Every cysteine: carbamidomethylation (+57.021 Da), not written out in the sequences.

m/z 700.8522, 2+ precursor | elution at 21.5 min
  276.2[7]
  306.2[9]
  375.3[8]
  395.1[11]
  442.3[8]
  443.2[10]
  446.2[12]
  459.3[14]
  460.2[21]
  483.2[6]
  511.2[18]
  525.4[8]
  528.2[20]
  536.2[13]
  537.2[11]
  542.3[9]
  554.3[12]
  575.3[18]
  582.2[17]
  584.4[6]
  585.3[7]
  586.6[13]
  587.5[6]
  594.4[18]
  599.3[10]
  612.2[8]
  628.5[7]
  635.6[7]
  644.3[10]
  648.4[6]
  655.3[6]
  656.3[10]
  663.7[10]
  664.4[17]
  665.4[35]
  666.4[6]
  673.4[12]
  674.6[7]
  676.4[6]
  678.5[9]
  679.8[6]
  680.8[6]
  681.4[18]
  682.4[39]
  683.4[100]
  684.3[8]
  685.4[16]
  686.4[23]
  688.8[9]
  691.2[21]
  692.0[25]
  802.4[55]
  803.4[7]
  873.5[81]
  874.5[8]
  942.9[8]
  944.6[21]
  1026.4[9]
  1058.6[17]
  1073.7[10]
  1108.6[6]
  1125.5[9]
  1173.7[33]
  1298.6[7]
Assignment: LNDNAAVQEAVQ[Deamidated]K - firm, 99%
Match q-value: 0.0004
Species: Bacillus subtilis
Neutral mass: 1399.690 Da
Interpreted peaks:
  276.2[7] y2
  306.2[9] n/a
  375.3[8] y3
  395.1[11] n/a
  442.3[8] n/a
  443.2[10] n/a
  446.2[12] y4
  459.3[14] n/a
  460.2[21] n/a
  483.2[6] n/a
  511.2[18] b5-NH3
  525.4[8] n/a
  528.2[20] b5
  536.2[13] n/a
  537.2[11] n/a
  542.3[9] n/a
  554.3[12] n/a
  575.3[18] y5
  582.2[17] b6-NH3
  584.4[6] n/a
  585.3[7] n/a
  586.6[13] n/a
  587.5[6] n/a
  594.4[18] n/a
  599.3[10] b6
  612.2[8] n/a
  628.5[7] n/a
  635.6[7] n/a
  644.3[10] y12++
  648.4[6] n/a
  655.3[6] n/a
  656.3[10] n/a
  663.7[10] n/a
  664.4[17] n/a
  665.4[35] n/a
  666.4[6] n/a
  673.4[12] n/a
  674.6[7] n/a
  676.4[6] n/a
  678.5[9] n/a
  679.8[6] n/a
  680.8[6] n/a
  681.4[18] n/a
  682.4[39] n/a
  683.4[100] n/a
  684.3[8] n/a
  685.4[16] n/a
  686.4[23] n/a
  688.8[9] n/a
  691.2[21] n/a
  692.0[25] parent-H2O++
  802.4[55] y7
  803.4[7] y7 M+1
  873.5[81] y8
  874.5[8] y8 M+1
  942.9[8] n/a
  944.6[21] y9
  1026.4[9] b10
  1058.6[17] y10
  1073.7[10] n/a
  1108.6[6] b11-NH3
  1125.5[9] b11
  1173.7[33] y11
  1298.6[7] n/a

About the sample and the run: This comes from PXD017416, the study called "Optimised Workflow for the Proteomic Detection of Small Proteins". Sample species: Bacillus subtilis subsp. subtilis str. 168. Recorded for this sample: strain: 168 trp+; material: cells (intracellular proteins); extract: Lys-C digest; method: LTQ Orbitrap Elite, CID. Fragmentation technique: CID. Fragment tolerance: 0.5 m/z.